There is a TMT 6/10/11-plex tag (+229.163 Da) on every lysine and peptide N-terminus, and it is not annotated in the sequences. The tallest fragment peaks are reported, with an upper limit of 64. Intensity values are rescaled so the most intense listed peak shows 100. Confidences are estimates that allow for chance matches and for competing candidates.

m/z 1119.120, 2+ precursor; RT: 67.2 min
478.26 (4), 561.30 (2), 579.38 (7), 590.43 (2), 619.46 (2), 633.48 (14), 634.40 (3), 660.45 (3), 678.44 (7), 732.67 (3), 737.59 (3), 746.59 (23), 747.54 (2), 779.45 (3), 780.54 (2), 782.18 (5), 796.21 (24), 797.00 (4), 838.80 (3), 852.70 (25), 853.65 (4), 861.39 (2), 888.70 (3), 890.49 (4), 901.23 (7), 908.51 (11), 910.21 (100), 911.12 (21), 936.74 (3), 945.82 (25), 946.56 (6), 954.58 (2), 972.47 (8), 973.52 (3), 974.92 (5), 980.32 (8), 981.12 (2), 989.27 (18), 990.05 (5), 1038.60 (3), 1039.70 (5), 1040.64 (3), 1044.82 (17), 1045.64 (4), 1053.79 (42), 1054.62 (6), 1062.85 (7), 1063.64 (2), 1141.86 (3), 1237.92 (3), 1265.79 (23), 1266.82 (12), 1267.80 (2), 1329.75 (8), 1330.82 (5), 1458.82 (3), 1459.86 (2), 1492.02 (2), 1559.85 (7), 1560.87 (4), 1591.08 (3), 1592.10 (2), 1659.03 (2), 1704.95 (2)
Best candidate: TFTVTEKPEVIDASEL
Match probability: 99%
Close rivals: n/a
Modifications: only the fixed ones | Formula: C95[13C]8H167N19[15N]2O33 | Monoisotopic mass: 2236.2244 Da | Bond coverage: 11 of 15 | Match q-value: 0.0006 | Protein's organism: Streptococcus sp. | Precursor neutral mass: 2236.225 Da | Specificity: one end was not made by the enzyme
Explained peaks:
478.26	b2
561.30	b3-H2O
579.38	b3
660.45	b4-H2O
678.44	b4
746.59	b9 2+ or y7
779.45	b5
780.54	b5 iso1
796.21	b10 2+
852.70	b11 2+
890.49	b6-H2O
908.51	b6
910.21	b12 2+
954.58	y9-H2O
972.47	y9
973.52	y9 iso1
989.27	b14 2+
1044.82	b15-H2O 2+
1053.79	b15 2+
1237.92	a7
1265.79	b7
1266.82	b7 iso1
1329.75	y10
1330.82	y10 iso1
1458.82	y11
1459.86	y11 iso1
1559.85	y12
1560.87	y12 iso1
1591.08	b10
1592.10	b10 iso1
1659.03	y13

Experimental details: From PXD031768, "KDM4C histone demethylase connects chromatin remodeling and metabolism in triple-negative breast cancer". Sample source (organism): Homo sapiens. KDM4C chromatin immunoprecipitation on magnetic beads, on-bead trypsin digestion, C18 cleanup, TMT-10plex labelling, high-pH reversed-phase fractionation, Dionex Ultimate 3000 UHPLC with LTQ Orbitrap Velos. Experimental condition: extract: KDM4C chromatin immunoprecipitation (RIME). The digest was prepared with trypsin. The spectra come from LTQ Orbitrap Velos, and fragmentation was by CID. Low-resolution MS/MS; allow 0.5 m/z on fragment masses.